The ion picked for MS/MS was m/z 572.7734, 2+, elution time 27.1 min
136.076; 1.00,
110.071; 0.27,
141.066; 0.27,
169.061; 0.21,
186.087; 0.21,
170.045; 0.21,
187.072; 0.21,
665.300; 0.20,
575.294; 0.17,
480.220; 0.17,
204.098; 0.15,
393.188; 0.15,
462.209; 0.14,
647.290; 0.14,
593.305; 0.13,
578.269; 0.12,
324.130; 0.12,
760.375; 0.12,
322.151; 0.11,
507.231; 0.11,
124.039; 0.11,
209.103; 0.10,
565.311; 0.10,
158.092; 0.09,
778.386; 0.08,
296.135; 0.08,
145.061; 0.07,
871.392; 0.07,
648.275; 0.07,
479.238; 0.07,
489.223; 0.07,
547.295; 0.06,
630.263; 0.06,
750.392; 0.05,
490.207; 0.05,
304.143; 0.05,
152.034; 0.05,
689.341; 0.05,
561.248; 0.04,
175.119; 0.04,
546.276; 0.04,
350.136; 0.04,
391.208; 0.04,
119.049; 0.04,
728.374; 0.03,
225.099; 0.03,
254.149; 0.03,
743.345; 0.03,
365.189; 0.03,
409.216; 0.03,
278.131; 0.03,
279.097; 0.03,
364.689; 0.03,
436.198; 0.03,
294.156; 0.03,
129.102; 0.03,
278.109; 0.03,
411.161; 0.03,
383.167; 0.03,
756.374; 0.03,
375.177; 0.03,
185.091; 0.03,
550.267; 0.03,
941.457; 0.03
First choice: ANPSHASLYNA (high, 99%)
Modified residues: none | Theoretical neutral mass: 1143.5309 Da | Precursor mass error: +1.2 ppm | Precursor neutral mass: 1143.532 Da | Termini: one end was not made by the enzyme
Fragment annotation: 110.071 -> Imm-H | 136.076 -> Imm-Y | 158.092 -> a2 | 169.061 -> b2-NH3 | 185.091 -> internal-PS | 186.087 -> b2 | 187.072 -> y2-NH3 | 204.098 -> y2 | 209.103 -> internal-HA | 225.099 -> internal-SH | 296.135 -> internal-SHA | 304.143 -> internal-PSH-H2O | 322.151 -> internal-PSH | 350.136 -> y3-NH3 | 383.167 -> internal-SHAS | 393.188 -> internal-PSHA | 436.198 -> internal-NPSH | 479.238 -> a5 | 480.220 -> internal-PSHAS | 489.223 -> b5-H2O | 490.207 -> b5-NH3 | 507.231 -> b5 | 561.248 -> b6-NH3 | 578.269 -> b6 | 593.305 -> internal-PSHASL | 647.290 -> b7-H2O | 648.275 -> b7-NH3 | 665.300 -> b7 | 750.392 -> a8 | 760.375 -> b8-H2O | 778.386 -> b8 | 941.457 -> b9

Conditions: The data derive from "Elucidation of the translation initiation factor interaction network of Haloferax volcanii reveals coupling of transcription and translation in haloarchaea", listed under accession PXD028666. Sampled organism(s): Haloferax volcanii. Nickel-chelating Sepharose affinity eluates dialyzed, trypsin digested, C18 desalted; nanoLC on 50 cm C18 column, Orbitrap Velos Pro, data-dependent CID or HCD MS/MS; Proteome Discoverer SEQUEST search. Experimental condition: material: cytoplasmic extract, nickel affinity eluate; extract: His6-tag co-affinity isolation, tryptic digest. The proteins underwent trypsin digestion. Run on LTQ Orbitrap Velos, fragmented with HCD.